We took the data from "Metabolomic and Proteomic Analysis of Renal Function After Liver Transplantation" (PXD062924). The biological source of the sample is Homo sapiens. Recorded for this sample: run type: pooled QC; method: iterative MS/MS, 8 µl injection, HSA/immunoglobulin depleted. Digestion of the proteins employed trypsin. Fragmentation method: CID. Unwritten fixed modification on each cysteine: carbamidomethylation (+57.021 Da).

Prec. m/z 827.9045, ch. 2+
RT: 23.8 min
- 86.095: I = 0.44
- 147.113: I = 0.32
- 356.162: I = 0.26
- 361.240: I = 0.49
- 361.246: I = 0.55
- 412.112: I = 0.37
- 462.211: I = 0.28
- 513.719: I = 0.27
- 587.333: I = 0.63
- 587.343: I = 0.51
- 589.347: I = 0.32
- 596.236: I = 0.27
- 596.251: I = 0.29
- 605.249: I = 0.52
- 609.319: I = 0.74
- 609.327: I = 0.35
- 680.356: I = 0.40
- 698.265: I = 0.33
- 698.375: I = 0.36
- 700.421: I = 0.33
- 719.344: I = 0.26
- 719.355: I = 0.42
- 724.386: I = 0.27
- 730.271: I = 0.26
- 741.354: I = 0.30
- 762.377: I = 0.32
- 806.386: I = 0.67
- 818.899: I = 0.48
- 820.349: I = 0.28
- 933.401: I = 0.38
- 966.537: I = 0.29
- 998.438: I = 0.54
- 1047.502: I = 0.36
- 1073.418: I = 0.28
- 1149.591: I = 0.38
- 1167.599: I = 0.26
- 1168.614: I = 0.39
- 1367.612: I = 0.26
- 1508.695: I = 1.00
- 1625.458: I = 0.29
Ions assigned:
Imm-L/I 86.095
y1+ 147.113
y3+ 361.246
y5+ 609.319
y13++ 762.377
precursor-H2O++ 818.899
b8+ 933.401
y8+ 966.537
y10-NH3+ 1149.591
b13+ 1508.695
Sequence: MEEVEAMLLPETLK, carrying a sodium ion in place of a proton (+21.982 Da) at an undetermined site
Confidence in the match: 0.30
Measured neutral mass: 1653.794 Da